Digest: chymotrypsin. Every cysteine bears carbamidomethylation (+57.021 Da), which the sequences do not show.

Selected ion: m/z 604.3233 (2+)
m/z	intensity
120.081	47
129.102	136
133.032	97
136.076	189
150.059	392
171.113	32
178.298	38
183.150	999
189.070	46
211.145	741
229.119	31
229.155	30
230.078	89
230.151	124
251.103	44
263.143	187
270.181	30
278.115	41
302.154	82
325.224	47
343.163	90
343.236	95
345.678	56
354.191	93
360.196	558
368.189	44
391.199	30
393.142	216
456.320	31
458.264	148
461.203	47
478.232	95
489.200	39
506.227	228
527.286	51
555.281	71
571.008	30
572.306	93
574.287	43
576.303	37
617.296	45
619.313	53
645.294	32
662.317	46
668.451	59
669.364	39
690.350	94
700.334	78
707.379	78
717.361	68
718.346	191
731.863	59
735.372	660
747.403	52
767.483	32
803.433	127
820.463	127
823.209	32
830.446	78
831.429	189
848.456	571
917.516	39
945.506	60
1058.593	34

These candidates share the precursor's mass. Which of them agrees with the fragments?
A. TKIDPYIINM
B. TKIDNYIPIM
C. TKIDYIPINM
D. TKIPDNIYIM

Candidate B, TKIDNYIPIM. Matched b and y ions stand at 5 for A, 12 for B, 5 for C and 7 for D.

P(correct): 99%
Assignments: 183.150 is int(IP-28), 211.145 is int(IP), 735.372 is b6, 848.456 is b7, 360.196 is y3, 150.059 is y1, 506.227 is int(IDNY), 393.142 is int(DNY), 718.346 is b6-17, 831.429 is b7-17, 136.076 is immonium Y, 263.143 is y2, 458.264 is b4, 820.463 is a7, 230.151 is b2, 343.236 is b3, 572.306 is b5, 343.163 is int(IDN), 230.078 is int(DN), 830.446 is b7-18, 707.379 is a6, 555.281 is b5-17, 717.361 is b6-18, 945.506 is b8, 325.224 is b3-18, 368.189 is b6^2+, 278.115 is int(NY), 917.516 is a8, 1058.593 is b9, 229.119 is int(ID), 391.199 is int(NYI)